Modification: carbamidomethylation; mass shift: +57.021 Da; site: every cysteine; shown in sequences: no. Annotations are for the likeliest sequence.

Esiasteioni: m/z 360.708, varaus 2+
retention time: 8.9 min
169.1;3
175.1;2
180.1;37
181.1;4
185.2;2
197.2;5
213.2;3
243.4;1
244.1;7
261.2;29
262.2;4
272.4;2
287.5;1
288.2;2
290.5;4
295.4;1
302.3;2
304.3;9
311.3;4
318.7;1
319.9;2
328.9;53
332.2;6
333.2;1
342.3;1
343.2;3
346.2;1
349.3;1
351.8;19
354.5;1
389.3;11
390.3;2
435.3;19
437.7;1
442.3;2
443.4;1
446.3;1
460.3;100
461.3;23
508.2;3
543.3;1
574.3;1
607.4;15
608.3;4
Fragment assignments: {"y3 +GKK": 332.2, "y5 +GA": 460.3, "y6 +M[+15.9949]": 607.4, "y6++": 304.3, "b2 +LM[+15.9949]": 261.2, "b4 +GA": 389.3, "y5-H2O": 442.3, "precursor-H2O++": 351.8, "b4 isotope": 390.3, "y5 isotope": 461.3, "y6 isotope": 608.3}
Leading candidate: LM[+15.9949]GAGKK
How sure: more likely than not, 80%
Alternatives: nothing close
Measured neutral mass: 719.401 Da

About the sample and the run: Organism(s): Homo sapiens. The study asks whether cannabidiol (CBD) acts on autophagy in HIV-1 infected myeloid cells. Lysates of HIV-1 infected U1 monocytes and PMA-differentiated U1 macrophages were pulled down with biotinylated CBD or D-biotin control on streptavidin beads, washed at low (TNE50) or high (TNE300) salt, and bound proteins were identified by LC-MS/MS. Recorded for this sample: strain: U1 (HIV-1 infected promonocytic cell line); material: cell lysate, PMA-differentiated monocyte-derived macrophages; treatment: biotinylated cannabidiol bait; extract: streptavidin pull-down, low salt wash (TNE50 + 0.1% NP40). The protease used was trypsin. Tandem mass spectra were obtained on Orbitrap Fusion by means of CID fragmentation. Low-resolution MS/MS; allow 0.5 m/z on fragment masses.